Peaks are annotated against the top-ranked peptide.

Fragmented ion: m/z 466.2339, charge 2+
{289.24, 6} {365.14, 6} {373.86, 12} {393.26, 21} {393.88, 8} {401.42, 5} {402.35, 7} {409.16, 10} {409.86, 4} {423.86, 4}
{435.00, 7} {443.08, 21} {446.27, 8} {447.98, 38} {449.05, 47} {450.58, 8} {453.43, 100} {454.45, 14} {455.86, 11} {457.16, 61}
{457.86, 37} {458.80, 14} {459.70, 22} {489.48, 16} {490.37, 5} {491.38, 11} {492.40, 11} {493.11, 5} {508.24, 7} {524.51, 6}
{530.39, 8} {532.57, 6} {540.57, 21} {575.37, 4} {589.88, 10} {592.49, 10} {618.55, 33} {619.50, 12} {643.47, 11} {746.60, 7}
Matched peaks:
  289.24 y2
  373.86 y6++
  402.35 y3
  457.16 p-H2O++
  489.48 y4
  490.37 y4 13C
  530.39 b6
  618.55 y5
  619.50 y5 13C
  643.47 b7
  746.60 y6
Match: GGAQESLNR (almost certain)
PTMs: none
Molecular formula: C36H62N14O15
Calculated mass: 930.4519 Da
Precursor error: +1.4 ppm
Share of listed intensity explained: 27%
Bonds covered: 5 of 8
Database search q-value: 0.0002
Residues whose order the peaks leave open: G1-A3, N8-R9

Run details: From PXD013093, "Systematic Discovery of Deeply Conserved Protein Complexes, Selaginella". Organism: Selaginella moellendorffii. The sample: run type: fraction series; material: green tissue; extract: native protein extract, size exclusion chromatography; fraction: SEC fraction 03. The peptides result from digestion with trypsin. Data acquired on Orbitrap Fusion Lumos. Fragment m/z values are accurate only to about 0.5.